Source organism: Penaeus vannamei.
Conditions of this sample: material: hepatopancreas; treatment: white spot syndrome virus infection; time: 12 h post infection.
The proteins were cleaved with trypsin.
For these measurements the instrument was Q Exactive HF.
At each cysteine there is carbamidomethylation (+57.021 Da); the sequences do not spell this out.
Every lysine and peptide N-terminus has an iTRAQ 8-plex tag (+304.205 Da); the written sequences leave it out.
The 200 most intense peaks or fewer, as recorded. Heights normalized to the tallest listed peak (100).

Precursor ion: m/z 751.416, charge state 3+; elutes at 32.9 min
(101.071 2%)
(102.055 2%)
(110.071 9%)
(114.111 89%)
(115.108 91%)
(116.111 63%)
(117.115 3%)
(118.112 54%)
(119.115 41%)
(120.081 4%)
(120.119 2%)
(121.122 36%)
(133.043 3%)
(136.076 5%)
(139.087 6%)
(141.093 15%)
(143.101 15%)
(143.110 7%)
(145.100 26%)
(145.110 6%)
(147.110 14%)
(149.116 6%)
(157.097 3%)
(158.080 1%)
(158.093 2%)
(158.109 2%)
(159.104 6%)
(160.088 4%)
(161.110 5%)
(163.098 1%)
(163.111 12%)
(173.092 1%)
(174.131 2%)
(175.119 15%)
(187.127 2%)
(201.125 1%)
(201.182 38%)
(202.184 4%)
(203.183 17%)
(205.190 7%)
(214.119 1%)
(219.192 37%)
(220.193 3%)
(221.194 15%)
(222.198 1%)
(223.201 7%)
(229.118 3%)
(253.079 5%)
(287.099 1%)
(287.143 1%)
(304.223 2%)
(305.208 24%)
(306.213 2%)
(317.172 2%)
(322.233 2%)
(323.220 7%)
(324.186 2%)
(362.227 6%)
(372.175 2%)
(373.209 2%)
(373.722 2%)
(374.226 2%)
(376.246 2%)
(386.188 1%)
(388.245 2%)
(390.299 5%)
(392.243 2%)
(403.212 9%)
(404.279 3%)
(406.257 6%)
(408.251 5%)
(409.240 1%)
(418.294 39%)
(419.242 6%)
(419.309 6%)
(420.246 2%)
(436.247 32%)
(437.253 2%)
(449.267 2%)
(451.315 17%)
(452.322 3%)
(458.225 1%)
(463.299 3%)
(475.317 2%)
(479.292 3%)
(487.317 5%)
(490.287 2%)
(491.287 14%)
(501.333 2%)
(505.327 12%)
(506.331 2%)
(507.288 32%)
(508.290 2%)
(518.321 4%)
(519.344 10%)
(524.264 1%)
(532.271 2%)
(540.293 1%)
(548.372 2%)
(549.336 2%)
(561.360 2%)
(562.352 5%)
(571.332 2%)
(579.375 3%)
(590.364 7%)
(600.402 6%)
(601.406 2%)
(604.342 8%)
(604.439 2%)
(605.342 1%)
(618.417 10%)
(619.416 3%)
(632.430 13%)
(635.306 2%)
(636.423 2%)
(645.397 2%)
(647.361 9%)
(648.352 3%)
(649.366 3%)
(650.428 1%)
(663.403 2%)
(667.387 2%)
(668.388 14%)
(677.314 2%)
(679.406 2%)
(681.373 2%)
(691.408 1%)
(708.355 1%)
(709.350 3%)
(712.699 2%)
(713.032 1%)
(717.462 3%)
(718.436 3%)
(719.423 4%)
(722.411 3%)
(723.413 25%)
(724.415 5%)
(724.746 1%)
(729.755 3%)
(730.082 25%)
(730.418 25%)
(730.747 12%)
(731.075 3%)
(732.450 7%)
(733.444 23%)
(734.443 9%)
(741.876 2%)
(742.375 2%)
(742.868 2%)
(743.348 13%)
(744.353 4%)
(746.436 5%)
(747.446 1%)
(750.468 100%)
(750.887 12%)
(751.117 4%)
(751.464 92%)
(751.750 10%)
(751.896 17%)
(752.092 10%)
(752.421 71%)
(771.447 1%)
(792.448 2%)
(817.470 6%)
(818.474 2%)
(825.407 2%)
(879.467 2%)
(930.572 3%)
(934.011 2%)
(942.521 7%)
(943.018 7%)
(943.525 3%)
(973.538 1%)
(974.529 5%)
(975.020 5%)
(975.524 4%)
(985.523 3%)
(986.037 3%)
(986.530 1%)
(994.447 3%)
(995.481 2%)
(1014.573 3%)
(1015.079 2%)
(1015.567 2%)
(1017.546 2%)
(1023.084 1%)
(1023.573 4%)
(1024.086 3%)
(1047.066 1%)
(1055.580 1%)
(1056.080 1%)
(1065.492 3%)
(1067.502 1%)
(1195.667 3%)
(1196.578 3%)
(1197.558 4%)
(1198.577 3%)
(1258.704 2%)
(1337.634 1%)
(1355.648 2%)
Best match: NVEVAIM[+15.9949]KPNEPMR, probable, 90%
Modifications: oxidation on M7; Calculated monoisotopic mass: 2251.2278 Da; Bond coverage: 7 of 13; Source protein: Proteasome subunit alpha type (C7M84_007756, A0A3R7QBK5); Location: 196-209; Precursor neutral mass: 2251.226 Da; Order not fixed by the main ion series: N1-V2, I6-K8, P9-E11, P12-M13
Peak assignments: y1 (175.12); y3 (403.21); y6 (743.35); y6++ (372.18); b2 (518.32); b3 (647.36); b4 (746.44); b5 (817.47); y1-NH3 (158.09); y3-NH3 (386.19); a4 (718.44); precursor-CH4SO+++ (730.08); imm E (102.06); reporter (114.11); reporter (115.11); reporter (116.11); reporter (117.12); reporter (118.11); reporter (119.12); reporter (120.12); reporter (121.12); precursor-CH4SO+++ isotope (730.42); precursor-CH4SO+++ 2nd isotope (730.75); precursor-CH4SO+++ 3rd isotope (731.08); y6 isotope (744.35); b4 isotope (747.45); b5 isotope (818.47)